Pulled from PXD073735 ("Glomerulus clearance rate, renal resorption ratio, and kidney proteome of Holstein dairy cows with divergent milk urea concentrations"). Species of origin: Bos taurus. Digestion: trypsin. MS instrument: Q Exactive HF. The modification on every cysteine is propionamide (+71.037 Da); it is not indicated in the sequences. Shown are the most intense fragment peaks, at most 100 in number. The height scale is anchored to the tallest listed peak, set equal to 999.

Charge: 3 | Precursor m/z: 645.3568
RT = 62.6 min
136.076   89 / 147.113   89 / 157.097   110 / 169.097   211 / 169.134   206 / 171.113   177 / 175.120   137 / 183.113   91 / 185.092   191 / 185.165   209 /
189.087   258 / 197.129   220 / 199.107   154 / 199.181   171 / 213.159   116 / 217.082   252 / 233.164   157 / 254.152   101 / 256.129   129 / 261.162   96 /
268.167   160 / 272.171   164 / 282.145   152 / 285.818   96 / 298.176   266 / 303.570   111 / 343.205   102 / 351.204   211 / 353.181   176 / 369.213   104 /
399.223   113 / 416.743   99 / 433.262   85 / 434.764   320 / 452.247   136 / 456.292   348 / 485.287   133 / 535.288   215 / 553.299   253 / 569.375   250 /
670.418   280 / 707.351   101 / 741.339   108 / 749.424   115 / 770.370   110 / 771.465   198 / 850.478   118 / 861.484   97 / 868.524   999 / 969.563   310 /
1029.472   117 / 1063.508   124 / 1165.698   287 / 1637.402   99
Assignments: 175.120 -> y1 +R, 272.171 -> y2 +P, 343.205 -> y3 +A, 456.292 -> y4 +I, 569.375 -> y5 +L, 670.418 -> y6 +T, 771.465 -> y7 +T, 868.524 -> y8 +P, 434.764 -> y8(2+), 969.563 -> y9 +T, 485.287 -> y9(2+), 1165.698 -> y11 +PV, 217.082 -> b2 +SE, 850.478 -> y17-H2O(2+), 189.087 -> a2, 157.097 -> internal PS-CO, 169.097 -> internal PA, 169.134 -> internal PV-CO, 171.113 -> internal AV, 185.092 -> internal PS, 197.129 -> internal PV, 199.107 -> internal TP, 256.129 -> internal SPA, 282.145 -> internal PSP, 298.176 -> internal VTP, 353.181 -> internal PSPA, 369.213 -> internal PAVT, 399.223 -> internal TPVT, 452.247 -> internal PSPAV, 553.299 -> internal PSPAVT
Putative IDs:
#1 SEPSPAVTPVTPTTLIAPR - 0.99
Modified residues: none; Elemental formula: C86H144N22O28; Theoretical neutral mass: 1933.0520 Da; Precursor mass error: -1.8 ppm; Backbone bonds with an ion: 11 of 18; Species: Bos taurus; Cleavage: one end was not made by the enzyme; Order not shown by the fragments: S1-E2, P3-T8, P9-V10